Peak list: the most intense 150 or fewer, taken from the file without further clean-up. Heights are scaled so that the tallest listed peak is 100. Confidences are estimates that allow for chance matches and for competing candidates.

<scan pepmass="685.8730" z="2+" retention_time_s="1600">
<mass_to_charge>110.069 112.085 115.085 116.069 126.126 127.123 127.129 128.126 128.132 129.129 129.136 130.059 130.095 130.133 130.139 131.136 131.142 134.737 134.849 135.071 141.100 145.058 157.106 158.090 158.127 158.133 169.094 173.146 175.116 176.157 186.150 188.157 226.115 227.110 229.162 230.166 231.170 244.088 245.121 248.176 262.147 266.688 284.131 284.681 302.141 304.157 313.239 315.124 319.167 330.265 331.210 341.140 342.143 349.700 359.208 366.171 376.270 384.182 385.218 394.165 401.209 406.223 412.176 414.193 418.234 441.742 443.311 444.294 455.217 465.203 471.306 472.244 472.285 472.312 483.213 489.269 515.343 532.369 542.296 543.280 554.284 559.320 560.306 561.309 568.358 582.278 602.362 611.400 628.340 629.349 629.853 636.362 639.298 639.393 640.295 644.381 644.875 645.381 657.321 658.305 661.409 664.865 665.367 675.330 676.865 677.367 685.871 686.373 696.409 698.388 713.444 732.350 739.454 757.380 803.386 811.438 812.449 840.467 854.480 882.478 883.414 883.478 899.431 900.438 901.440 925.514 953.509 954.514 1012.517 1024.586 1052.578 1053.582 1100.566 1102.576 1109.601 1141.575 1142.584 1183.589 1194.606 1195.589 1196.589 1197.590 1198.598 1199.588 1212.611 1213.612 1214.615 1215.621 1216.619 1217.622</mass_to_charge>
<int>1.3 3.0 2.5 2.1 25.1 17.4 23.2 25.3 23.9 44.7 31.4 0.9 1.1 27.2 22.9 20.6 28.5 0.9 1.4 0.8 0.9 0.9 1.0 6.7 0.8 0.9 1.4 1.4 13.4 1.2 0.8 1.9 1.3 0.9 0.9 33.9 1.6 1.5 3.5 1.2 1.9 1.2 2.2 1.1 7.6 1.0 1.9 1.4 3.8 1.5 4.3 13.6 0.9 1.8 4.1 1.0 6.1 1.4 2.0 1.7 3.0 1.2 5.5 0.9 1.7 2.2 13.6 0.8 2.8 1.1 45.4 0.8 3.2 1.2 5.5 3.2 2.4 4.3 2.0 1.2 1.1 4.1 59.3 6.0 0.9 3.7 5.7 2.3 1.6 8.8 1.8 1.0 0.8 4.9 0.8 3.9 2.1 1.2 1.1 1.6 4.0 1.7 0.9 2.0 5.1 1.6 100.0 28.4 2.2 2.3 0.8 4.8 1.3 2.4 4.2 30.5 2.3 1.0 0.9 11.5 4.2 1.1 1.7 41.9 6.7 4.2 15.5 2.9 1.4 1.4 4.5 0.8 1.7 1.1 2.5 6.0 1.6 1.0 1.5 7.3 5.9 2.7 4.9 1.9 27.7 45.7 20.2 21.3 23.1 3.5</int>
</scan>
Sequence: [Acetyl]-AK[TMT6plex]PAGDAAVGSR (prob. 99%)
Modifications: acetylation on the N-terminus and a TMT 6/10/11-plex tag on K2; Monoisotopic mass: 1369.7517 Da; Precursor mass error: -14.7 ppm; Share of listed intensity explained: 74%; Backbone bonds with an ion: 11 of 11; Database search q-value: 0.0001; Neutral mass: 1369.731 Da; Order not fixed by the main ion series: none
Annotated peaks: y1 at 175.116 | y2 at 262.147 | y3 at 319.167 | y4 at 418.234 | y5 at 489.269 | y6 at 560.306 | y7 at 675.330 | y8 at 732.350 | y9 at 803.386 | y10 at 900.438 | y11²⁺ at 629.349 | b2 at 471.306 | b3 at 568.358 | b4 at 639.393 | b5 at 696.409 | b6 at 811.438 | b6²⁺ at 406.223 | b7 at 882.478 | b7²⁺ at 441.742 | b8 at 953.509 | b9 at 1052.578 | b10 at 1109.601 | y1-H2O at 157.106 | y1-NH3 at 158.090 | y2-NH3 at 245.121 | y3-NH3 at 302.141 | y4-NH3 at 401.209 | y5-NH3 at 472.244 | y6-H2O at 542.296 | y6-NH3 at 543.280 | y7-H2O at 657.321 | y7-NH3 at 658.305 | y10-NH3 at 883.414 | a2 at 443.311 | a4 at 611.400 | a7 at 854.480 | a8 at 925.514 | a9 at 1024.586 | parent-H2O²⁺ at 676.865 | parent²⁺ at 685.871 | internal PA-CO at 141.100 | internal GS at 145.058 | internal PA at 169.094 | internal PAG at 226.115 | internal AGD at 244.088 | internal AGDA at 315.124 | internal PAGD at 341.140 | internal PAGDA at 412.176 | internal PAGDAA at 483.213 | imm. R-NH3 at 112.085 | whole tag at 230.166 | tag reporter at 126.126 | tag reporter at 127.123 | tag reporter at 127.129 | tag reporter at 128.126 | tag reporter at 128.132 | tag reporter at 129.129 | tag reporter at 129.136 | tag reporter at 130.133 | tag reporter at 130.139 | tag reporter at 131.136 | tag reporter at 131.142 | whole tag M+1 at 231.170 | internal PAGD M+1 at 342.143 | b2 M+1 at 472.312 | y6 M+1 at 561.309 | y11²⁺ M+1 at 629.853 | parent-H2O²⁺ M+1 at 677.367 | parent²⁺ M+1 at 686.373 | b7 M+1 at 883.478 | y10 M+1 at 901.440 | b8 M+1 at 954.514 | b9 M+1 at 1053.582

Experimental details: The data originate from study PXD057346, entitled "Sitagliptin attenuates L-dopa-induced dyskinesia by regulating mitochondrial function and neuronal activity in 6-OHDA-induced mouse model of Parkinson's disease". Sample species: Mus musculus. Proteolysis was carried out with trypsin. The measurements used Orbitrap Exploris 240 as the mass spectrometer and HCD for fragmentation.